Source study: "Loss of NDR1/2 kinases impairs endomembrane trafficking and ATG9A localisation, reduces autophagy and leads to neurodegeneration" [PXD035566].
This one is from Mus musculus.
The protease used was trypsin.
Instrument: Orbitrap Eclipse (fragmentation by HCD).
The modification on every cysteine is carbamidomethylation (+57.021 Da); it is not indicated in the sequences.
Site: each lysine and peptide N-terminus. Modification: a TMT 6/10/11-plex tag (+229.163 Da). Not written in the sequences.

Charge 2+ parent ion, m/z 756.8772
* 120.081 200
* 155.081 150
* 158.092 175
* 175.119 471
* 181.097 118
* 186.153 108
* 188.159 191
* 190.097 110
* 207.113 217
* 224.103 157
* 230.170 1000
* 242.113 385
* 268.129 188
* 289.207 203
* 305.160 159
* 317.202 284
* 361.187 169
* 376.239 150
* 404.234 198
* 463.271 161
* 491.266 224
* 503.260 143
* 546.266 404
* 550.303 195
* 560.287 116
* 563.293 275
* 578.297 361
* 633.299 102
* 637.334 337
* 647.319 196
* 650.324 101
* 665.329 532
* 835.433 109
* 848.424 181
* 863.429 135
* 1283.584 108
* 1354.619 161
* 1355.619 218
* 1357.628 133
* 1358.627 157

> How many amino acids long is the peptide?
13 amino acid residues.

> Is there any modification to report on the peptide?
Modifications to report: none.

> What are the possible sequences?
SSSSSPTSPGSFR
Conf.: confident

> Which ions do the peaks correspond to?
230.170,intact tag
665.329,b5
175.119,y1
546.266,y5-17
242.113,int SPG
578.297,b4
637.334,a5
317.202,b1
563.293,y5
491.266,b3
289.207,a1
120.081,imm. F
404.234,b2
647.319,b5-18
550.303,a4
848.424,y8
158.092,y1-17
463.271,a3
305.160,y2-17
224.103,int SPG-18
376.239,a2
155.081,int PG
863.429,b7
560.287,b4-18
835.433,a7
633.299,y6-17
650.324,y6

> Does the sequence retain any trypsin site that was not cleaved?
The peptide contains none.

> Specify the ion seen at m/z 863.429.
m/z 863.429 represents b7, namely the first 7 residues (SSSSSPT), charge 1+.

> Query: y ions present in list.
y1, y5, y6 and y8.

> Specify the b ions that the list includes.
b1, b2, b3, b4, b5 and b7.